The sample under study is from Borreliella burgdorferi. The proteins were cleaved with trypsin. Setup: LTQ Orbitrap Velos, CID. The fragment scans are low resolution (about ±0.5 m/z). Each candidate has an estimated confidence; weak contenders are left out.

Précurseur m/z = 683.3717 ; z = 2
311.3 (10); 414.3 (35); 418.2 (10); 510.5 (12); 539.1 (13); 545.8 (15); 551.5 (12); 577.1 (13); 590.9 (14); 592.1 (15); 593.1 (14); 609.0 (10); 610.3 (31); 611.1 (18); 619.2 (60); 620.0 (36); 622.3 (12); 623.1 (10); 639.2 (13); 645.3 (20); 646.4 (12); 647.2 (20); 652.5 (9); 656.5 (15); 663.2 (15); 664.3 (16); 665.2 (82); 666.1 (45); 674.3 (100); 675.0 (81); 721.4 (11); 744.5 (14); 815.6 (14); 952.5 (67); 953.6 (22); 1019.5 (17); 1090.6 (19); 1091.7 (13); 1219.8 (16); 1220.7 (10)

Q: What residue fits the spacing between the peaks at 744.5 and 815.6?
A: The interval measures 71.1 and matches alanine (A), residue mass 71.0.

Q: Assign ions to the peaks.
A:
418.2: y4
645.3: y6
744.5: y7
815.6: y8
952.5: y9
590.9: y11²⁺
619.2: y12²⁺
414.3: b4
551.5: b5
622.3: b6
721.4: b7
1019.5: b10
510.5: b10²⁺
1090.6: b11
545.8: b11²⁺
1219.8: b12
610.3: b12²⁺ or y12-H2O²⁺
674.3: prec-H2O²⁺
953.6: y9 13C
1091.7: b11 13C
1220.7: b12 13C

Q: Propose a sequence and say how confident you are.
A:
- KGIDHAVNLAAEK (confidence 90%)

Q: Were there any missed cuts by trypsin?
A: 1 (after K1).

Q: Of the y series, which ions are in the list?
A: y4, y6, y7, y8, y9, y11 and y12.